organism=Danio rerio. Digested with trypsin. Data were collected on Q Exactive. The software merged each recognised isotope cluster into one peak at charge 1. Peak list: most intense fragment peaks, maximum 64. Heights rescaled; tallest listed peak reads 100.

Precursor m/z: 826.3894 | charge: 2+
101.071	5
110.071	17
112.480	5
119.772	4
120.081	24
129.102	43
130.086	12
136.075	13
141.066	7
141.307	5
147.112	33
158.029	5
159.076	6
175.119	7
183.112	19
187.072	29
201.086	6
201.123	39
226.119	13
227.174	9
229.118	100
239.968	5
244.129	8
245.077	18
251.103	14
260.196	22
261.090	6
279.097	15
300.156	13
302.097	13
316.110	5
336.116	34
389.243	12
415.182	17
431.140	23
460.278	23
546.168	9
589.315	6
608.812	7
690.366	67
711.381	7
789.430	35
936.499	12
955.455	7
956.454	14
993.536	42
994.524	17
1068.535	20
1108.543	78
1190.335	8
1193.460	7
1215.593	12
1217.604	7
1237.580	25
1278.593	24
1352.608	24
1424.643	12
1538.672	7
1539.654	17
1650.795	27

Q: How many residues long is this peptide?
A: 15 residues in total.

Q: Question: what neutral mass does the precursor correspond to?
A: Subtract 1.00728 from the m/z and multiply the result by 2: 1650.764 Da.

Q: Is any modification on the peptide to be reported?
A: No.

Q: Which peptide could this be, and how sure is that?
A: IDADEDGFVTEAELK
Estimated probability: 99%

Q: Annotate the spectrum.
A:
* 120.081 = imm(F)
* 129.102 = y1-H2O
* 130.086 = y1-NH3
* 147.112 = y1
* 159.076 = internal DA-CO
* 187.072 = internal DA
* 201.086 = internal EA
* 201.123 = a2
* 229.118 = b2
* 245.077 = internal DE
* 260.196 = y2
* 300.156 = b3
* 302.097 = internal DAD
* 389.243 = y3
* 415.182 = b4
* 431.140 = internal DADE
* 460.278 = y4
* 589.315 = y5
* 690.366 = y6
* 789.430 = y7
* 936.499 = y8
* 993.536 = y9
* 1108.543 = y10
* 1237.580 = y11
* 1352.608 = y12
* 1538.672 = y14

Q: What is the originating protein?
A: Calumenin-A (calua, Q6IQP3), residues 80 to 94.

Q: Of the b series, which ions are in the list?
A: b2, b3 and b4.

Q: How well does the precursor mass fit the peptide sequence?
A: That is an error of +1.1 ppm, since the calculated m/z is 826.3885.